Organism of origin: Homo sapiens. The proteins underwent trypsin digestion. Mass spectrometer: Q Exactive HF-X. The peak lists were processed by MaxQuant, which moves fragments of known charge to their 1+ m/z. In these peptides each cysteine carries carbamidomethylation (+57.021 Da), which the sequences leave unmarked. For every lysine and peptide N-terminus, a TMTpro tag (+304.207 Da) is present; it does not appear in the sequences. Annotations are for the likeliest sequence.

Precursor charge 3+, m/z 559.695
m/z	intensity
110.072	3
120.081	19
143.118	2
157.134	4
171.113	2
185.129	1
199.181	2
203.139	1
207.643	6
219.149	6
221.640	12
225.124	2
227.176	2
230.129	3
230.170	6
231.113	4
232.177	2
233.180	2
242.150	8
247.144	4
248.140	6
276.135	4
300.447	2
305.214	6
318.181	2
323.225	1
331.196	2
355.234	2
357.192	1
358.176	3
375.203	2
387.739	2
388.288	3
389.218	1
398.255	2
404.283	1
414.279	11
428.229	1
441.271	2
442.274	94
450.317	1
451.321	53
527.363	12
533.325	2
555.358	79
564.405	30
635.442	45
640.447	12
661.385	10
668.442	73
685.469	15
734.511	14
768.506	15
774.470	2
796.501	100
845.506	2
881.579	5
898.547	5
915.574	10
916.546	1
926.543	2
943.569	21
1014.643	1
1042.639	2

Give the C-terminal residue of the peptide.
The residue is lysine (K).

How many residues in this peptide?
Its length is 9 residues.

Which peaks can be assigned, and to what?
y(1) +K: 451.321
y(2) +I: 564.405
y(3) +A: 635.442
y(4) +V: 734.511
y(5) +F: 881.579
b(1) +H: 442.274
b(1)²⁺: 221.640
b(2) +I: 555.358
b(3) +L: 668.442
b(4) +Q: 796.501
b(5) +F: 943.569
b(6) +V: 1042.639
b(5)-NH3: 926.543
a(1): 414.279
a(2): 527.363
a(3): 640.447
a(4): 768.506
a(5): 915.574
a(6): 1014.643
int VA-CO: 143.118
int AI-CO: 157.134
int VA: 171.113
int AI: 185.129
int IL-CO: 199.181
int FV-CO: 219.149
int IL: 227.176
int LQ: 242.150
int FV: 247.144
int QF-CO: 248.140
int QF: 276.135
int FVA: 318.181
int ILQ: 355.234
int QFV: 375.203
int LQF: 389.218
imm H: 110.072
imm F: 120.081
whole tag: 305.214

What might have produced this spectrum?
HILQFVAIK 0.99

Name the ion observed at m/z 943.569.
The peak at m/z 943.569 is b(5): the first 5 residues (HILQF), charge 1+.